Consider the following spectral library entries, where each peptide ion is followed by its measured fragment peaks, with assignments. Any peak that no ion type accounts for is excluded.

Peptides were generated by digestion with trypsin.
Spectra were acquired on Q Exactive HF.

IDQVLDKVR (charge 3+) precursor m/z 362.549
402.285=540 y3+,517.310=562 y4+,630.392=999 y5+,729.456=813 y6+
ID confidence: firm, 99%

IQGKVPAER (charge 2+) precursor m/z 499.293
175.119=470 y1+,225.122=139 b2-NH3+,242.150=119 b2+,455.228=234 y4-NH3+,472.250=999 y4+,571.318=374 y5+,699.411=122 y6+,756.434=832 y7+
ID confidence: firm, 99%

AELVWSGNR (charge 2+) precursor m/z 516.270
159.092=150 immonium W,173.093=589 a2+,175.119=282 y1+,201.087=999 b2+,314.171=385 b3+,346.184=147 y3+,416.192=198 y4-NH3+,433.216=436 y4+,619.296=951 y5+,718.364=378 y6+
831.444=249 y7+
ID confidence: good, 90%